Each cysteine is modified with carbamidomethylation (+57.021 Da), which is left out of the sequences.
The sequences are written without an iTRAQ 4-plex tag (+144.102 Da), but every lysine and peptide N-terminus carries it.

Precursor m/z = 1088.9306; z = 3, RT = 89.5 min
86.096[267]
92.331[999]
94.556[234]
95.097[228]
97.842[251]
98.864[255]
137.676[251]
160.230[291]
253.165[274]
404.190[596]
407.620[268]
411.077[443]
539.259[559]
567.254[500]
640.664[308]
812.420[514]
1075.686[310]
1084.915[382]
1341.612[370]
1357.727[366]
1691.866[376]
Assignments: {"y7": 812.420, "b3": 404.190, "b4": 567.254, "a4": 539.259, "Imm-L/I": 86.096}
Putative IDs: {"DSGYPETLVNLIVLSQHLGKPPEVTNR": "60%", "something unlisted": "40%"}

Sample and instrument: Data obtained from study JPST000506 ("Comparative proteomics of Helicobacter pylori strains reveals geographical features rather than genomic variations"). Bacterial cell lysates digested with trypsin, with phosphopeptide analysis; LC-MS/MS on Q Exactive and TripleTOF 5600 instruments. Conditions of this sample: organism: Helicobacter pylori. Peptides were produced with trypsin as the protease.